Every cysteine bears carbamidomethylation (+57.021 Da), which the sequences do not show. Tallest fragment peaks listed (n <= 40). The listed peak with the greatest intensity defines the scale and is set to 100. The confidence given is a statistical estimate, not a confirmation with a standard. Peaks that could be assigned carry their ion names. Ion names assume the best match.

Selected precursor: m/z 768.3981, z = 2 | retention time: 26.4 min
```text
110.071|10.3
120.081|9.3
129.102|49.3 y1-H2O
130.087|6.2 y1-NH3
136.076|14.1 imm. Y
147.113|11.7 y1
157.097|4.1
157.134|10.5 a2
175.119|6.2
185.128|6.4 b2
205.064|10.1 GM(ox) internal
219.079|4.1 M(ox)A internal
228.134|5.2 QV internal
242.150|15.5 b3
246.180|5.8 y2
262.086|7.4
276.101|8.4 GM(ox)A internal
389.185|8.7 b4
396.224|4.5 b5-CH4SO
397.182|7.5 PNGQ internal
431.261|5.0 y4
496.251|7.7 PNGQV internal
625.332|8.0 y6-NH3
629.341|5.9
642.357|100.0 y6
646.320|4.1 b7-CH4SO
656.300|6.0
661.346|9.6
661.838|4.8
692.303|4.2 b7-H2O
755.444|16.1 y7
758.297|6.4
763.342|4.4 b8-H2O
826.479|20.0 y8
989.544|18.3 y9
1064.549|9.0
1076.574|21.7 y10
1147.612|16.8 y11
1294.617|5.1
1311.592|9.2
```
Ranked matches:
- ALGM(ox)ASYAIPNGQVK - very high, 99%
PTMs: oxidation on M4
Monoisotopic mass: 1534.7814 Da
Intensity explained: 81%
Bonds covered: 11 of 14
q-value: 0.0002
Observed mass: 1534.782 Da
Order not fixed by the main ion series: A1-L2, P10-N11, G12-Q13

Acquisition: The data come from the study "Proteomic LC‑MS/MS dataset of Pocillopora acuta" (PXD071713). Taxon: Pocillopora acuta. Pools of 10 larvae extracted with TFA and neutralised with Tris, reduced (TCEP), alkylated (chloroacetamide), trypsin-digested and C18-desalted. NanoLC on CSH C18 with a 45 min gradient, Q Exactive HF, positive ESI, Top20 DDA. Recorded for this sample: material: whole larvae (pool of 10); time: stage 4 settler. Digestion enzyme: trypsin. Peptides were fragmented with HCD and the spectra were recorded on Q Exactive HF.